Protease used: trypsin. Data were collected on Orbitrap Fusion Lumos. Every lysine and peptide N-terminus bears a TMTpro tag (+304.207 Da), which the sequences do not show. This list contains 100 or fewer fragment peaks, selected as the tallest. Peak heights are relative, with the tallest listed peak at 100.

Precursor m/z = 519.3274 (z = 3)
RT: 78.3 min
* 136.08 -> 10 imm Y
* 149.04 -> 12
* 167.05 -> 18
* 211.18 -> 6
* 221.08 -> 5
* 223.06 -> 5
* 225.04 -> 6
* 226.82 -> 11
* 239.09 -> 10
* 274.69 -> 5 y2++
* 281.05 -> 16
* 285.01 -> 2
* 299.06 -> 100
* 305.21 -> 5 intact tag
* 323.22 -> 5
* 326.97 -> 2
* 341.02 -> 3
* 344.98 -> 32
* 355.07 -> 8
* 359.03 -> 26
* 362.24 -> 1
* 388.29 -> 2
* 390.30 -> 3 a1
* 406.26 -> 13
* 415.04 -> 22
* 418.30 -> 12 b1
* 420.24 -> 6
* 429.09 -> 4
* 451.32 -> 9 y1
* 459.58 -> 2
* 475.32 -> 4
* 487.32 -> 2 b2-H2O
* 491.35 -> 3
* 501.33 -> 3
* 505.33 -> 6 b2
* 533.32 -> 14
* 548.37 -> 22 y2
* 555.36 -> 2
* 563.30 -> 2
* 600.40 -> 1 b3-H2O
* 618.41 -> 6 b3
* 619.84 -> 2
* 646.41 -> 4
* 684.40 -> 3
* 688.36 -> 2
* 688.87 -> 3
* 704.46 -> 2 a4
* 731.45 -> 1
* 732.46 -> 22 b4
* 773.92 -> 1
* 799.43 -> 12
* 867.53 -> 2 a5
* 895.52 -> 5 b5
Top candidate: LSLNYLPK (0.99)
Formula: C61[13C]14H124N12[15N]4O18
Calculated monoisotopic mass: 1554.9631 Da
Matched intensity: 23%
Cleavages seen: 7 of 7
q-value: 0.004